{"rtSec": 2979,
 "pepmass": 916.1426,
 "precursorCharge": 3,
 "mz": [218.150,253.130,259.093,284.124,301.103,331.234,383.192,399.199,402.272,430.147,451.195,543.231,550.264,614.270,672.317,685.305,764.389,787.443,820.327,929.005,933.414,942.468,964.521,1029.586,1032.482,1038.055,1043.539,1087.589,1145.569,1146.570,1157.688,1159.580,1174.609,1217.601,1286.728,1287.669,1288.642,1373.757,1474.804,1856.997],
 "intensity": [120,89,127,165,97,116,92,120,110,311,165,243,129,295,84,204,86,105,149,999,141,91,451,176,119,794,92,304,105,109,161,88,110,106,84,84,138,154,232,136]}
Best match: LGNNC[+71.0371]VFAPADVTSEKDVQTALALAK [0.90]
Mods: propionamide on C5
Formula: C119H196N32O40S
Theoretical neutral mass: 2745.4007 Da
Precursor mass error: +1.9 ppm
Intensity explained: 62%
Cleavages seen: 15 of 25
Source protein: 3-hydroxyacyl-CoA dehydrogenase type-2 (HSD17B10, Q99714)
Taxon: Homo sapiens
Fragment assignments:
218.15 y2
284.12 PAD internal
331.23 y3
383.19 PADV internal
399.20 b4
402.27 y4
672.32 b6
787.44 y15^2+
929.01 y18^2+
964.52 y19^2+
1029.59 y10
1038.06 y20^2+
1087.59 y21^2+
1157.69 y11
1174.61 y22^2+
1286.73 y12
1288.64 y24^2+
1373.76 y13
1474.80 y14
1857.00 y18

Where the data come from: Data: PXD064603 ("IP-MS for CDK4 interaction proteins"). The origin of the sample is Homo sapiens. The digest was prepared with trypsin. Mass spectrometer: Orbitrap Fusion Lumos. Fragmentation method: HCD.